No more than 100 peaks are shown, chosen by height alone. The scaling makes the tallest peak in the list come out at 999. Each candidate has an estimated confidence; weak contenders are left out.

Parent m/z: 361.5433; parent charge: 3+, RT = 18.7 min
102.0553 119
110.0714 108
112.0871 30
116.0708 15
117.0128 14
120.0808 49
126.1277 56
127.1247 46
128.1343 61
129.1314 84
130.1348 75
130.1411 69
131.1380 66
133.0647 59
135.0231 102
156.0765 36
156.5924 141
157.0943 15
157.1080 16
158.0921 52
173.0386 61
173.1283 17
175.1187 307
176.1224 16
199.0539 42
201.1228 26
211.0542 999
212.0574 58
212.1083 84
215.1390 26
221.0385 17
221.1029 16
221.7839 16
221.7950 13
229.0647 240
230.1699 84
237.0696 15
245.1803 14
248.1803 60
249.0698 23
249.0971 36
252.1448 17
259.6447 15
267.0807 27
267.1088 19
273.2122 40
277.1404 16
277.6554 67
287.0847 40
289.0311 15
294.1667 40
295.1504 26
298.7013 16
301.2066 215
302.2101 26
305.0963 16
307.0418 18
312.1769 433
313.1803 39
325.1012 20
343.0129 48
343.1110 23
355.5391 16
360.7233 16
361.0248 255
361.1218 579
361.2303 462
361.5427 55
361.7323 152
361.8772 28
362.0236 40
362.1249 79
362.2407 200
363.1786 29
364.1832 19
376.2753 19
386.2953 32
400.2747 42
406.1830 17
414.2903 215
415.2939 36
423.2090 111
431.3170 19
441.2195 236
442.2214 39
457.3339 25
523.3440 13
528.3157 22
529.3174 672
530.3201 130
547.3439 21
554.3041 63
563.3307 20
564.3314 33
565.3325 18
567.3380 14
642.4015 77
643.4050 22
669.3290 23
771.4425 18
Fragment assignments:
y1 +R: 175.1187
y2 +H: 312.1769
y2²⁺: 156.5924
y3 +E: 441.2195
y4 +L: 554.3041
y4²⁺: 277.6554
y5 +D: 669.3290
b1 +(tmt)-A: 301.2066
b2 +L: 414.2903
b3 +D: 529.3174
b4 +L: 642.4015
b5 +E: 771.4425
y1-H2O: 157.1080
y1-NH3: 158.0921
y2-H2O: 294.1667
y2-NH3: 295.1504
y3-H2O: 423.2090
y3-H2O²⁺: 212.1083
a1: 273.2122
a2: 386.2953
precursor-H2O³⁺: 355.5391
precursor³⁺: 361.5427
internal EH-H2O: 249.0971
internal EH: 267.1088
immonium E: 102.0553
immonium H: 110.0714
immonium R-NH3: 112.0871
cleaved tag: 230.1699
tag reporter: 126.1277
tag reporter: 127.1247
tag reporter: 128.1343
tag reporter: 129.1314
tag reporter: 130.1348
tag reporter: 130.1411
tag reporter: 131.1380
y2²⁺ iso1: 157.0943
y1 iso1: 176.1224
b1 iso1: 302.2101
y2 iso1: 313.1803
precursor³⁺ iso1: 361.8772
b2 iso1: 415.2939
y3 iso1: 442.2214
b3 iso1: 530.3201
b4 iso1: 643.4050
Assignment: (tmt)-ALDLEHR [0.99]
Calculated mass: 1081.6083 Da
Error: -0.2 ppm
Share of listed intensity explained: 49%
Protein's organism: Oceanidesulfovibrio marinus
Measured neutral mass: 1081.608 Da

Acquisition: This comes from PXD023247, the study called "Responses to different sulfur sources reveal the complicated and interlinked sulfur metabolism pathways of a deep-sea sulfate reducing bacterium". Source species: Oceanidesulfovibrio marinus. Proteolysis: trypsin. Fragmentation by HCD; spectra measured on Q Exactive Plus.